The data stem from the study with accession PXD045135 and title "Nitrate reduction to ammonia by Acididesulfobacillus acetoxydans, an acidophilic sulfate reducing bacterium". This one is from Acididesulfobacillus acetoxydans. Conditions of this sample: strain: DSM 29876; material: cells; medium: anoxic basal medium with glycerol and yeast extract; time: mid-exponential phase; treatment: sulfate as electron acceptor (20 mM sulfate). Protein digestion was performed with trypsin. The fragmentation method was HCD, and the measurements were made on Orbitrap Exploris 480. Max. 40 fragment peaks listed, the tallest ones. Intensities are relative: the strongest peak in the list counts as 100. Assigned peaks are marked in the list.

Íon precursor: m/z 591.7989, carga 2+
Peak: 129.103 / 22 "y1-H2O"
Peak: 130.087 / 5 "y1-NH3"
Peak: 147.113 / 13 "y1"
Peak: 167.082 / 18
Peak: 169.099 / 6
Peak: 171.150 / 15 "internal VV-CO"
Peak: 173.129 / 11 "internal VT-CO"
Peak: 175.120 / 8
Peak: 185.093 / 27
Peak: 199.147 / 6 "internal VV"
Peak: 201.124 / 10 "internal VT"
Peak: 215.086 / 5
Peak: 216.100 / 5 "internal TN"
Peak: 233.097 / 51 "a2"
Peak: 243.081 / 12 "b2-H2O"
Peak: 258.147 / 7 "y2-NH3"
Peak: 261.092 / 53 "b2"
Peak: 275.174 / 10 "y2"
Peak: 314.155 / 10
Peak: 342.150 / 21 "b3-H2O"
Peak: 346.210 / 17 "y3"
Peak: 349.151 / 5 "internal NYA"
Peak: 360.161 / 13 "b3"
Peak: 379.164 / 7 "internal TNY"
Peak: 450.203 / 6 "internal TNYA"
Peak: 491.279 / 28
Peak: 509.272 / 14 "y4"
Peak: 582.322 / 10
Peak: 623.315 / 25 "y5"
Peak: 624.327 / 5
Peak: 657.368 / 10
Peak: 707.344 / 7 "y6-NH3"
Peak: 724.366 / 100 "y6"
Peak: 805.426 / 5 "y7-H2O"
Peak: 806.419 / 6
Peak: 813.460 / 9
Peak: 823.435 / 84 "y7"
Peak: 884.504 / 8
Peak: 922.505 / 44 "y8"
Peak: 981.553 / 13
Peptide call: EMVVTNYAQK
Assignment confidence: 0.99
Theoretical neutral mass: 1181.5751 Da; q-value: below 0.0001; Organism: Acididesulfobacillus acetoxydans; Precursor neutral mass: 1181.583 Da; Order not shown by the fragments: E1-M2